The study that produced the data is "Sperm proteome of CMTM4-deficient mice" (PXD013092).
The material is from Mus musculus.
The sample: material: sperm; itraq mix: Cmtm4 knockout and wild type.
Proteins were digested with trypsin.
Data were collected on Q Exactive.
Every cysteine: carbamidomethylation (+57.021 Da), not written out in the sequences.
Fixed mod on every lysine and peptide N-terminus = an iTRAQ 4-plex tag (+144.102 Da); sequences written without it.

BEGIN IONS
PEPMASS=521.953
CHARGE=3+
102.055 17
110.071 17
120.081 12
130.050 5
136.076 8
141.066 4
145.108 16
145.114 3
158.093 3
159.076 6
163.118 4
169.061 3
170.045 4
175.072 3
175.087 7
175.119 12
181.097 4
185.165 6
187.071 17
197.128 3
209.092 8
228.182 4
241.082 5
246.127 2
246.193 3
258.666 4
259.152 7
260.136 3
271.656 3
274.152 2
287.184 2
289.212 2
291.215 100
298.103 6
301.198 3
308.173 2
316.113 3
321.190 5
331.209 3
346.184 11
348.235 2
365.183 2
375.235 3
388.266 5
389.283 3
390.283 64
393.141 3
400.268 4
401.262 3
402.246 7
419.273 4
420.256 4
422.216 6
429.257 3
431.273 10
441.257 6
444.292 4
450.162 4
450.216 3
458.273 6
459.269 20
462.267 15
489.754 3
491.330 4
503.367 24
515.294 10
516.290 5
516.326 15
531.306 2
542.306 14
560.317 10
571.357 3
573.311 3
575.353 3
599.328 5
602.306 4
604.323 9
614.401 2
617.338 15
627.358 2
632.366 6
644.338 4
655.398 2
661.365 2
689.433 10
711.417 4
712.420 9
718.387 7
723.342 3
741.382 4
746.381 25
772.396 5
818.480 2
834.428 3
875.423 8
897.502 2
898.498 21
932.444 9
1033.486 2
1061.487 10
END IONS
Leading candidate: NSLTGEEGELVK, 99%
Mods: only the fixed ones
Molecular formula: C61[13C]6H114N16[15N]2O24
Calculated monoisotopic mass: 1562.8395 Da
Bond coverage: 11 of 11
Taxon: Mus musculus
Observed mass: 1562.837 Da
Order not shown by the fragments: none
Identified fragments:
mz,ion
102.055,imm E
141.066,int TG-H2O
145.108,intact tag
159.076,int TG
169.061,int GE-H2O
187.071,int GE
259.152,b1+
291.215,y1+
298.103,int GEE-H2O
316.113,int GEE
346.184,b2+
390.283,y2+
431.273,a3+
441.257,b3-H2O+
459.269,b3+
503.367,y3+
542.306,b4-H2O+
560.317,b4+
599.328,b5-H2O+
614.401,y4-H2O+
617.338,b5+
689.433,y5+
718.387,a6+
746.381,b6+
818.480,y6+
875.423,b7+
932.444,b8+
1033.486,a9+
1061.487,b9+